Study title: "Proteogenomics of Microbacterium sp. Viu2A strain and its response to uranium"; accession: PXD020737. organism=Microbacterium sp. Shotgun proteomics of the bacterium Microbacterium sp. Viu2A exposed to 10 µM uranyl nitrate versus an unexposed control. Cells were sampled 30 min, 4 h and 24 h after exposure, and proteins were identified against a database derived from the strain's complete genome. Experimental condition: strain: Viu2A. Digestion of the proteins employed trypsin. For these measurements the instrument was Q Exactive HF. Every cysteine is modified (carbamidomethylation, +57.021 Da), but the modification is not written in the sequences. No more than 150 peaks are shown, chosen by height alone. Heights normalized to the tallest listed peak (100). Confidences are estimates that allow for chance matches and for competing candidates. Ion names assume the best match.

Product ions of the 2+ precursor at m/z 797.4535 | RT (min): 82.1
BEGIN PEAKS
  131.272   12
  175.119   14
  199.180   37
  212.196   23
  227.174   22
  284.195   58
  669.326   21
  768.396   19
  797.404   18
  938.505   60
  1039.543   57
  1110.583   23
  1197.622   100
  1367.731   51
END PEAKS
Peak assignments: y1 at 175.12 | y5 at 669.33 | y6 at 768.40 | y8 at 938.51 | y9 at 1039.54 | y10 at 1110.58 | y11 at 1197.62 | y13 at 1367.73 | b2 at 227.17 | b3 at 284.20 | a2 at 199.18
Sequences that fit:
- LLGLSATGLVEVHER [0.99]
PTMs: none
Chemical formula: C70H120N20O22
Calculated monoisotopic mass: 1592.8886 Da
Error: +2.4 ppm
Intensity explained: 90%
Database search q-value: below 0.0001
Precursor neutral mass: 1592.892 Da